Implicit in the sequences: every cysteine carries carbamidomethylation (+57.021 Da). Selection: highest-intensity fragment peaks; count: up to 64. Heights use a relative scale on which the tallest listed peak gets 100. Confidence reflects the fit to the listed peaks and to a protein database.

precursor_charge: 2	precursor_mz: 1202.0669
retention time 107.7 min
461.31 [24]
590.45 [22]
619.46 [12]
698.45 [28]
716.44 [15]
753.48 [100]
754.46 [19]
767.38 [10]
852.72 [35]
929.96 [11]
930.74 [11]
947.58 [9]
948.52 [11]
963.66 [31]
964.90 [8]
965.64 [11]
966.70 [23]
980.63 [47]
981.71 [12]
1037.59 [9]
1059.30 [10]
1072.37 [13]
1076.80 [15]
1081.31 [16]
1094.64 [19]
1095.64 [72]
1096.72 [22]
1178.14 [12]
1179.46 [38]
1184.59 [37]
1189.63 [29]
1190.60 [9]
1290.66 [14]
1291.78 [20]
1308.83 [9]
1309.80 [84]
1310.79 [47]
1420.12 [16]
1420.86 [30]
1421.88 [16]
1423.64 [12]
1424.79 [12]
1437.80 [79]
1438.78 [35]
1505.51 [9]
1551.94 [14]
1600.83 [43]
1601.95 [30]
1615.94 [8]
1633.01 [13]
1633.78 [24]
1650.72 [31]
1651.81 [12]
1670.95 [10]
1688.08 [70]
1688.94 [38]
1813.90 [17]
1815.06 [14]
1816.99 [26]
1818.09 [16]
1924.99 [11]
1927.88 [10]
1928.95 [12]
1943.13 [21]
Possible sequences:
1. ELSEQESYQLTDQVYENISK [99%]
Error: +2.8 ppm
Share of listed intensity explained: 74%
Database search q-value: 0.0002
Source protein: RsbT co-antagonist protein RsbRA (rsbRA, P42409)
Position in protein: 28-47
Residues the ladder does not order: E1-L2, E4-Q5, L10-T11, N17-K20
Marked peaks:
461.31 → y4
590.45 → y5
698.45 → b6-H2O
716.44 → b6
753.48 → y6
754.46 → y6 isotope
852.72 → y7
948.52 → b8-H2O
980.63 → y8
981.71 → y8 isotope
1037.59 → y17²⁺
1081.31 → y18²⁺
1094.64 → b9
1095.64 → y9
1096.72 → y9 isotope
1189.63 → b10-H2O
1290.66 → b11-H2O
1291.78 → y11-H2O or b11-NH3
1308.83 → b11
1309.80 → y11
1310.79 → y11 isotope
1423.64 → b12
1424.79 → b12 isotope
1437.80 → y12
1438.78 → y12 isotope
1551.94 → b13
1600.83 → y13
1601.95 → y13 isotope
1633.78 → b14-NH3
1650.72 → b14
1651.81 → b14 isotope
1670.95 → y14-NH3
1688.08 → y14
1688.94 → y14 isotope
1813.90 → b15
1815.06 → b15 isotope
1816.99 → y15
1818.09 → y15 isotope
1924.99 → b16-H2O

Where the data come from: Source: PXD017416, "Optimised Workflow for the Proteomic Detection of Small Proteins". Biological source: Bacillus subtilis subsp. subtilis str. 168. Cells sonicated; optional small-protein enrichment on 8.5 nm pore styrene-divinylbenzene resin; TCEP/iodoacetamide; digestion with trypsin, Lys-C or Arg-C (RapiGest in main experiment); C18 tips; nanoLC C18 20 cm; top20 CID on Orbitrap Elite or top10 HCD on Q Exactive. Experimental condition: strain: 168 trp+; material: cells; extract: trypsin digest; method: LTQ Orbitrap Elite, CID. The protein sample was treated with trypsin for digestion. Fragmentation was done with CID. Expect fragment mass errors of up to 0.5 m/z.